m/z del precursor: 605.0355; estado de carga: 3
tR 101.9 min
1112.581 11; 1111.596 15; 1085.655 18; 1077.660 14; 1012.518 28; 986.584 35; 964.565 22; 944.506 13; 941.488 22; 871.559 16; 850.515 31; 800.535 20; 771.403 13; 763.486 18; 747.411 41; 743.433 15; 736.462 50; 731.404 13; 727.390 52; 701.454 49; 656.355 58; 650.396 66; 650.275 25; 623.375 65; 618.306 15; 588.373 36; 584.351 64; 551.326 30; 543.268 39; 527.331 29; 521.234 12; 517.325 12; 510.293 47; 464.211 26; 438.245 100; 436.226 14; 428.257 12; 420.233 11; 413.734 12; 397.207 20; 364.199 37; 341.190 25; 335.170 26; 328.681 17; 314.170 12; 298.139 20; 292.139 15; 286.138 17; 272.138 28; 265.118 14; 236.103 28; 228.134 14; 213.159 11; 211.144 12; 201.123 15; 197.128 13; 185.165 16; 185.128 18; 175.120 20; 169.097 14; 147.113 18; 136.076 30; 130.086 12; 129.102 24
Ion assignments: 147.113 (y1), 341.190 (y2), 438.245 (y3), 551.326 (y4), 650.396 (y5), 763.486 (y6), 850.515 (y7), 964.565 (y8), 1077.660 (y9), 211.144 (b2), 510.293 (b5), 623.375 (b6), 736.462 (b7), 129.102 (y1-H2O), 130.086 (y1-NH3), 420.233 (y3-H2O), 298.139 (int. PAE), 397.207 (int. PAEV)
Possible identities:
- IPAEVLILNSIVLPH[+57.0215]K: 90%
Monoisotopic mass: 1812.0873 Da | Mass error: -1.5 ppm | Matched intensity: 36% | Bonds covered: 12 of 15 | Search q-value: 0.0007 | Neutral mass: 1812.085 Da

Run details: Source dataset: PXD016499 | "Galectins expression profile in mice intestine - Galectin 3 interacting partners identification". Source organism: Mus musculus. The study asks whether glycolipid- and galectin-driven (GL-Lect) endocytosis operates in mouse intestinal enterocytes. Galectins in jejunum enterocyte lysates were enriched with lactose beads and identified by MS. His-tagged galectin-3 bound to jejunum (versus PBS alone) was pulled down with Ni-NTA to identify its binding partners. Sample details: strain: C57BL/6; material: jejunum enterocytes. Cleaved with trypsin. Frag. method: HCD.